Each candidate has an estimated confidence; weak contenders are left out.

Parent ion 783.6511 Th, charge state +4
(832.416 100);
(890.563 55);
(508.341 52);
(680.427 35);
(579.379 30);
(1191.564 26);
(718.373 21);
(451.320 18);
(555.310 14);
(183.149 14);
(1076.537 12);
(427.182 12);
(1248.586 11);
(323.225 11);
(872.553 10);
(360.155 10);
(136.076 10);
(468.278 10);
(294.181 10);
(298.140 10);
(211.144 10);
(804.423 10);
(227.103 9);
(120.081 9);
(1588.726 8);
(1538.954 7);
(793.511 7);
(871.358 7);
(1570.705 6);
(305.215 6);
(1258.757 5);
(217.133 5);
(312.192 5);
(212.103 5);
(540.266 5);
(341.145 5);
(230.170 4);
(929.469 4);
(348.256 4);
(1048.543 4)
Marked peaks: Imm-F = 120.081, Imm-Y = 136.076, int(LP-CO) = 183.149, int(LP) = 211.144, int(NP) = 212.103, int(PE) = 227.103, int(PLT-H2O) = 294.181, int(PEA) = 298.140, intact tag = 305.215, int(PLT) = 312.192, int(PNE) = 341.145, int(PFD) = 360.155, int(PEAE) = 427.182, y1 = 451.320, b1 = 468.278, y2 = 508.341, int(PEAEL) = 540.266, b2 = 555.310, y3 = 579.379, y4 = 680.427, b3 = 718.373, y5 = 793.511, a4 = 804.423, b4 = 832.416, y6-H2O = 872.553, y6 = 890.563, b5 = 929.469, a6 = 1048.543, b6 = 1076.537, b7 = 1191.564, b8 = 1248.586, b11-H2O = 1570.705, b11 = 1588.726
Putative peptide: (tmtpro)-YSYNPFDGPNENPEAELPLTAGK(tmtpro)
Probability: 99%
Alternative assignments: none close
Theoretical neutral mass: 3130.5744 Da
Mass error: +0.3 ppm
Protein's organism: Rattus norvegicus
Neutral mass: 3130.575 Da

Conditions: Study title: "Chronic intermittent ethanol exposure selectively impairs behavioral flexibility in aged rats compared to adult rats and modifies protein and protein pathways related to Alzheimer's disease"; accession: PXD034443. The sample originates from Rattus norvegicus. Recorded for this sample: material: hippocampus; time: aged (70 weeks old at start); tmt mix: ethanol gavage and water gavage rats; fraction: 23. Proteins were subjected to digestion with trypsin. Mass spectrometer used: Q Exactive HF.